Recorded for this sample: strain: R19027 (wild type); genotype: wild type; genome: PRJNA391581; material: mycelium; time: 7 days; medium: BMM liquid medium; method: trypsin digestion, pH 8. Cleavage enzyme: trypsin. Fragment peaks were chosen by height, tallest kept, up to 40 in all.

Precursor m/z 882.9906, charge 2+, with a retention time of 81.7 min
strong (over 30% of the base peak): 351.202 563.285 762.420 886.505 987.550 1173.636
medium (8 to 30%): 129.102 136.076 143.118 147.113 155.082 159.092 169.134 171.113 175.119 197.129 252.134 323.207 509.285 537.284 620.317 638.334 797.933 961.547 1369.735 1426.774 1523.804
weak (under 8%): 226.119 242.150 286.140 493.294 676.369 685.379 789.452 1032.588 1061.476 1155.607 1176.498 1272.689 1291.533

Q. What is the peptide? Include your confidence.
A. AVAPGPVWTPLIPSTMK
Match confidence: high

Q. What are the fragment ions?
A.
129.10  y1-H2O
143.12  a2
147.11  y1
155.08  int PG
159.09  immonium W
169.13  int PV-CO
171.11  b2
197.13  int PV
226.12  int APG
242.15  b3
252.13  int PGP
286.14  int PST
351.20  int PGPV
537.28  int PGPVW
563.29  y5
676.37  y6
685.38  y12^2+
762.42  y14^2+
789.45  y7
797.93  y15^2+
886.51  y8
987.55  y9
1155.61  y10-H2O
1173.64  y10
1272.69  y11
1369.74  y12
1426.77  y13
1523.80  y14

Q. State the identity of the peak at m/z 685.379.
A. For m/z 685.379, the assignment is y12^2+: the last 12 residues (PVWTPLIPSTMK), charge 2+.

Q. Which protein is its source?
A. Oxidoreductase (SMACR_08481, A0A8S8ZJW1), residues 233 to 249.